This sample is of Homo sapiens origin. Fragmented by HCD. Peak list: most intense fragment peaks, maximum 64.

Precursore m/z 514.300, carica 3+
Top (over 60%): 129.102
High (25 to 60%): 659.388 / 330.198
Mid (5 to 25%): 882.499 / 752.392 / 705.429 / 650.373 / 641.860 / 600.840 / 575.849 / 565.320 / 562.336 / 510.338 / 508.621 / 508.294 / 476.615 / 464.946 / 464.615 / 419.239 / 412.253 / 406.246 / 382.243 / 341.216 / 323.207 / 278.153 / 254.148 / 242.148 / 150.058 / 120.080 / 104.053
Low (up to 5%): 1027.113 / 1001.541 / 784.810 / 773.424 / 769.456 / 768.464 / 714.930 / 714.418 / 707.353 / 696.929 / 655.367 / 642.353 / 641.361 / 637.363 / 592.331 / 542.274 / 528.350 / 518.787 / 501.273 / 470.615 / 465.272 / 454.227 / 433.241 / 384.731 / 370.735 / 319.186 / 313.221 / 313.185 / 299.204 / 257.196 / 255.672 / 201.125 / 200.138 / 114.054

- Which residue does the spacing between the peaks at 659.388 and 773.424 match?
  Spacing 114.036 -> asparagine (N), residue mass 114.043.

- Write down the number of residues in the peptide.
  It contains 14 residues.

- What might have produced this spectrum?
  [Acetyl]-AKVAKDLNPGVKKM (prob. 99%)

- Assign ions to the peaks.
  y1 (150.058); y2 (278.153); y3 (406.246); y5 (562.336); y6 (659.388); y6++ (330.198); y7 (773.424); y9 (1001.541); y9++ (501.273); y10++ (565.320); y11++ (600.840); y12++ (650.373); y13++ (714.418); y13+++ (476.615); b1 (114.054); b2 (242.148); b3 (341.216); b4 (412.253); b6 (655.367); b7 (768.464); b7++ (384.731); b8 (882.499); b10++ (518.787); y6-NH3 (642.353); y11-NH3++ (592.331); y12-H2O++ (641.361); y12-NH3++ (641.860); b3-H2O (323.207); b6-H2O (637.363); b6-H2O++ (319.186); b8-NH3++ (433.241); a3 (313.221); p-H2O+++ (508.294); p-NH3+++ (508.621); internal AK (200.138); internal PGV (254.148); internal KK (257.196); internal KVA (299.204); internal PGVK (382.243); internal PGVKK (510.338); immonium M (104.053)